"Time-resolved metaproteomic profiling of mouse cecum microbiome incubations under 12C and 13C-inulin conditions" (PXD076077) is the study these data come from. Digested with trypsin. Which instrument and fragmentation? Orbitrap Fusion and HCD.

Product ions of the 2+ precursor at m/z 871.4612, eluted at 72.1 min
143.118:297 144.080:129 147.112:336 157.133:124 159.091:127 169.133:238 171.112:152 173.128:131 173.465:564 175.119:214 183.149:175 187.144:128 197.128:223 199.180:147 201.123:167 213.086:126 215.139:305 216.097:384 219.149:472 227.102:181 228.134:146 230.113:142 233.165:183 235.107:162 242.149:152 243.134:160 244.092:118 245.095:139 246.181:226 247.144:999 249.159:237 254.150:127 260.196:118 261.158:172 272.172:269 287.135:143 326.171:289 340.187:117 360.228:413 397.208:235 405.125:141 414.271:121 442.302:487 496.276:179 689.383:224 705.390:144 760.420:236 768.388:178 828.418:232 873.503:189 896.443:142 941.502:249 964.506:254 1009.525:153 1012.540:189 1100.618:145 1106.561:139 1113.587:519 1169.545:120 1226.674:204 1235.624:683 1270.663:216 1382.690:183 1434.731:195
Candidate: VFIFPELQSGNISYK, probability 0.99
Modifications: none; Elemental formula: C83H124N18O23; Intensity explained: 27%; Cleavages seen: 8 of 14; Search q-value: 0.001; Precursor neutral mass: 1740.908 Da; Order not shown by the fragments: V1-F2, P5-E6, S9-I12, S13-Y14
Annotated peaks: 147.112 (y(1)) | 219.149 (a(2)) | 247.144 (b(2)) | 340.187 (PEL internal) | 360.228 (b(3)) | 397.208 (y(3)) | 768.388 (y(7)) | 896.443 (y(8)) | 1009.525 (y(9)) | 1235.624 (y(11)) | 1382.690 (y(12))